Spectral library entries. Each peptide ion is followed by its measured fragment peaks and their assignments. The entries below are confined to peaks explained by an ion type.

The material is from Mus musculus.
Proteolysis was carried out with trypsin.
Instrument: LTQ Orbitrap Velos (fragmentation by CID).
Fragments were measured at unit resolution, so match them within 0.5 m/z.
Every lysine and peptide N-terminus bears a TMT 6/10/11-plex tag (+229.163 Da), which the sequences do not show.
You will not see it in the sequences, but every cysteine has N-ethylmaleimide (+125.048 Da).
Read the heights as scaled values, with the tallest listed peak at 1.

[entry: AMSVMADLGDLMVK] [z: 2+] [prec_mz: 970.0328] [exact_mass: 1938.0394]
|mass|rel_int|ion|
|-----|-----|-----|
|935.43|1.00|b7|
|1190.57|0.95|y9|
|1220.51|0.65|b10|
|1004.55|0.60|y7|
|719.48|0.55|y4|
|1563.67|0.50|b13|
|1119.50|0.43|y8|
|1321.59|0.37|y10|
|1221.46|0.33|b10 isotope|
|820.43|0.32|b6|
|376.30|0.32|y1|
|519.27|0.26|b3|
|606.31|0.26|y3|
Confidence: very strong, 99%